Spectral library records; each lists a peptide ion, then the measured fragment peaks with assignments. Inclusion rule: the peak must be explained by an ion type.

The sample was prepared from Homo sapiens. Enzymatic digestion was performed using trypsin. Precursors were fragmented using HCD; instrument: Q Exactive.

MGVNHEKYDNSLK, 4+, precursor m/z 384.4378
pk 110.071 127 immonium H
pk 129.102 749 y1-H2O
pk 130.086 243 y1-NH3
pk 136.076 999 immonium Y
pk 147.113 246 y1
pk 260.196 47 y2
pk 347.226 36 y3
pk 381.150 26 internal NHE
pk 461.269 38 y4
pk 468.568 31 y12^3
pk 489.747 22 y8-H2O^2
pk 567.278 45 y9^2
pk 576.301 66 y5
pk 615.787 45 y10-NH3^2
pk 624.299 81 y10^2
pk 739.359 62 y6
pk 867.451 19 y7
pk 996.483 24 y8
Probability: 99%

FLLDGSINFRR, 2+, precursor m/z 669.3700
pk 112.087 40 immonium R-NH3
pk 120.081 265 immonium F
pk 158.092 13 y1-NH3
pk 173.128 16 internal SI-CO
pk 175.119 174 y1
pk 199.180 30 internal LL-CO
pk 201.123 24 internal SI
pk 227.175 15 internal LL
pk 229.118 21 internal LD
pk 233.165 328 a2
pk 261.159 220 b2
pk 353.212 11 y5^2
pk 374.245 12 b3
pk 396.728 16 y6^2
pk 416.234 27 y7-H2O^2
pk 416.726 26 y7-NH3^2
pk 425.237 999 y7^2
pk 461.263 14 y3-NH3
pk 474.240 14 y8-NH3^2
pk 478.289 11 y3
pk 482.751 43 y8^2
pk 489.271 13 b4
pk 530.783 14 y9-NH3^2
pk 539.294 85 y9^2
pk 575.307 44 y4-NH3
pk 592.330 15 y4
pk 595.836 58 y10^2
pk 660.363 69 parent-H2O^2
pk 660.858 81 parent-NH3^2
pk 688.392 23 y5-NH3
pk 775.421 21 y6-NH3
pk 832.443 91 y7-NH3
pk 849.469 51 y7
pk 946.482 13 y8-H2O
pk 947.470 127 y8-NH3
pk 964.495 44 y8
pk 1059.564 18 y9-H2O
pk 1060.553 130 y9-NH3
pk 1077.581 40 y9
pk 1163.621 40 b10
pk 1173.646 14 y10-NH3
Probability: 99%

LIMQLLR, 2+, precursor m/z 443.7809
pk 86.097 982 immonium L/I
pk 101.071 11 immonium Q
pk 104.053 100 immonium M
pk 158.092 14 y1-NH3
pk 175.119 107 y1
pk 199.180 693 a2
pk 217.137 23 internal IM-CO
pk 227.175 186 b2
pk 245.132 11 internal IM
pk 260.106 72 internal MQ
pk 271.176 20 y2-NH3
pk 288.203 41 y2
pk 322.184 11 y5-NH3^2
pk 330.695 21 y5^2
pk 373.190 55 internal IMQ
pk 384.260 27 y3-NH3
pk 401.287 107 y3
pk 486.274 13 b4
pk 511.337 17 y4-H2O
pk 512.321 34 y4-NH3
pk 529.346 208 y4
pk 643.361 32 y5-NH3
pk 660.385 999 y5
pk 773.469 129 y6
Probability: 99%

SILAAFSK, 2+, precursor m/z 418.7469
pk 60.045 49 a1
pk 84.081 88 immonium K-NH3
pk 86.097 634 immonium L/I
pk 120.081 354 immonium F
pk 129.102 152 y1-H2O
pk 130.086 28 y1-NH3
pk 147.112 67 y1
pk 157.134 35 internal LA-CO
pk 173.128 999 a2
pk 185.128 54 internal LA
pk 191.118 18 internal AF-CO
pk 201.123 231 b2
pk 216.133 35 y2-H2O
pk 219.113 19 internal AF
pk 234.144 158 y2
pk 235.107 19 internal FS
pk 256.165 103 internal LAA
pk 290.149 14 internal AAF
pk 314.206 18 b3
pk 377.181 14 internal AAFS
pk 381.212 95 y3
pk 403.236 23 internal LAAF
pk 452.249 110 y4
pk 523.287 155 y5
pk 636.370 331 y6
Probability: 99%